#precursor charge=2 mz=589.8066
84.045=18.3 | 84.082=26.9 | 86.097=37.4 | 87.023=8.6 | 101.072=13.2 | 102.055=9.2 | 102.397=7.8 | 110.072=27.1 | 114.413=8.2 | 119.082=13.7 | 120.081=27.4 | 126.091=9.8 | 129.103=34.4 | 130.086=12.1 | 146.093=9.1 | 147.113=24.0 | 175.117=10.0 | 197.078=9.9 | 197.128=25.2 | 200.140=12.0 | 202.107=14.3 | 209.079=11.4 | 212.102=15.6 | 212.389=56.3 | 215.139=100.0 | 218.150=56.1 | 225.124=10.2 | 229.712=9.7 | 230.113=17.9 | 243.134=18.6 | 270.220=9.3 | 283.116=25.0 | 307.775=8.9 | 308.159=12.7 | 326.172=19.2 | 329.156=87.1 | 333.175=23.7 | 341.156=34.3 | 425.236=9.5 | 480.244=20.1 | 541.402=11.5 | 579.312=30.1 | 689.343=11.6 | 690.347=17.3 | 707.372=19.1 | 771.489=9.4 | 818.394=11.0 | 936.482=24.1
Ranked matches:
* ELTQQVFDAK - 0.99
PTMs: none
Monoisotopic mass: 1177.5979 Da
Error: +0.6 ppm
Backbone bonds with an ion: 7 of 9
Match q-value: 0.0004
Protein match: Tubulin beta chain (TUBB, P07437)
Taxon: Homo sapiens
Precursor neutral mass: 1177.599 Da
Residues whose order the peaks leave open: E1-L2, T3-Q4
Marked peaks:
  84.045 E-18 immonium
  84.082 K-17 immonium
  86.097 L/I immonium
  101.072 Q immonium
  102.055 a1
  120.081 F immonium
  129.103 y1-18
  130.086 y1-17
  147.113 y1
  200.140 y2-18
  212.102 int(TQ-18)
  215.139 a2
  218.150 y2
  225.124 b2-18
  230.113 int(TQ)
  243.134 b2
  326.172 b3-18
  333.175 y3
  480.244 y4
  579.312 y5
  690.347 y6-17
  707.372 y6
  818.394 y7-17
  936.482 y8

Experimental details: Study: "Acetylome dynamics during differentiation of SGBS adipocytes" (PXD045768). The sample originates from Homo sapiens. Sample details: strain: SGBS; material: differentiating adipocytes (cells); treatment: adipogenic differentiation; extract: acetyl-lysine immunoaffinity enriched peptides. Proteins were digested with trypsin. Run on Q Exactive HF.